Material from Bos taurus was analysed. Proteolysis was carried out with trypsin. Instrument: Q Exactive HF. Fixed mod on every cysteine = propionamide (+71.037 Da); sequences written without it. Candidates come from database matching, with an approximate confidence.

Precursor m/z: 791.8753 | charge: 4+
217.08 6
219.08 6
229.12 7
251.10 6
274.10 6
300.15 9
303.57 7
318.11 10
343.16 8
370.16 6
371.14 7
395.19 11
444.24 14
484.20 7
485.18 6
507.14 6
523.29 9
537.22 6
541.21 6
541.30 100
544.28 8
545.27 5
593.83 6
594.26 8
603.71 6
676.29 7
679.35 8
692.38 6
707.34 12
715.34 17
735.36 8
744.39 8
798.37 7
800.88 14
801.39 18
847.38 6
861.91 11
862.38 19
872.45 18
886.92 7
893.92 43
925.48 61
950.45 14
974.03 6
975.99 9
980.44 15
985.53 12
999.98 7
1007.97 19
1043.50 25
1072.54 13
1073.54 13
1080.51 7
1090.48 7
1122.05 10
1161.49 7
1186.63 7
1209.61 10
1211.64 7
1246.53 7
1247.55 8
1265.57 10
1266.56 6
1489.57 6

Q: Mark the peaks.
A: y4 = 444.24; y5 = 541.30; y6 = 715.34; y8 = 925.48; y9 = 1072.54; y10 = 1209.61; y12^2+ = 735.36; y13^2+ = 800.88; y15^2+ = 893.92; y16^2+ = 950.45; y17^2+ = 1007.97; y18^2+ = 1043.50; b5 = 544.28; b6 = 707.34; b9 = 980.44; b12 = 1265.57; y5-H2O = 523.29; b12-H2O = 1247.55; a6 = 679.35; internal SE = 217.08; internal ID = 229.12; internal YS = 251.10; internal SEG = 274.10; internal ADL = 300.15; internal GEM = 318.11; internal GVAD = 343.16; internal PPAE = 395.19; y13^2+ M+1 = 801.39; y9 M+1 = 1073.54

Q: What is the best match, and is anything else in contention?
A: ALIDMYSEGVADLGEMIM[Oxidation]HFPLCPPAEK
Probability: 85%
Could also be: ALIDMYSEGVADLGEM[Oxidation]IMHFPLCPPAEK (15%)
Too few site-determining ions to place the modification firmly.

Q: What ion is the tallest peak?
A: Ion: y5. m/z: 541.30. Corresponds to the last 5 residues (PPAEK), charge 1+.

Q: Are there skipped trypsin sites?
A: None.

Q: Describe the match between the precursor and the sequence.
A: Calculated m/z 791.8757 implies an error of -0.6 ppm.

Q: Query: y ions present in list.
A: y4, y5, y6, y8, y9, y10, y12, y13, y15, y16, y17 and y18.